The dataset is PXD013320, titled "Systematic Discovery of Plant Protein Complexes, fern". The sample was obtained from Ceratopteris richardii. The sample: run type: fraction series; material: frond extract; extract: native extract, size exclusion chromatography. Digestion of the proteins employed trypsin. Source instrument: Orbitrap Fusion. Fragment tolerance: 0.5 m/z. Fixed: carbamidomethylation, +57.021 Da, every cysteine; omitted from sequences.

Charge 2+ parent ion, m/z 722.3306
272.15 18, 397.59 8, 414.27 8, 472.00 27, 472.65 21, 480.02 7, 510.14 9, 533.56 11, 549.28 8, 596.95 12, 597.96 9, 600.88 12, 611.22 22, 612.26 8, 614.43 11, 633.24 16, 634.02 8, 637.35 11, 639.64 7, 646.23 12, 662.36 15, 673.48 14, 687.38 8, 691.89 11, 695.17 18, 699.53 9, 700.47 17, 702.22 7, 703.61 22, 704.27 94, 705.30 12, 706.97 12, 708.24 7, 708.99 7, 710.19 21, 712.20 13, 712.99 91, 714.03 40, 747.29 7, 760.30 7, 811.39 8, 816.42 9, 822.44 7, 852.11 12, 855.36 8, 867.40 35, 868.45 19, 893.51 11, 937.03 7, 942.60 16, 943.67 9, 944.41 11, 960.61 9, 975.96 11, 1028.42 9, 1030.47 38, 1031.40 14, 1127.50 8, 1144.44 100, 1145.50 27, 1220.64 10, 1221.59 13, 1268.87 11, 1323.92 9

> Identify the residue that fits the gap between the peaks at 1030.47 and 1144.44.
The separation is 113.97, consistent with asparagine (N) at residue mass 114.04.

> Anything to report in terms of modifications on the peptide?
Negative.

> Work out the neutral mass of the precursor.
1442.647 Da. Working: subtract the proton mass 1.00728 from the m/z, then multiply by 2.

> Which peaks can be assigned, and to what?
* 1144.44 = y9
* 704.27 = y6
* 712.99 = parent-H2O²⁺
* 1030.47 = y8
* 867.40 = y7
* 1145.50 = y9+i
* 868.45 = y7+i
* 272.15 = a2
* 633.24 = y5
* 1031.40 = y8+i
* 705.30 = y6+i
* 414.27 = b3
* 811.39 = b6
* 687.38 = y6-NH3
* 549.28 = a4

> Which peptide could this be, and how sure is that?
WINYYANDQEK (very strong)

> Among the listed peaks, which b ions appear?
b3 and b6.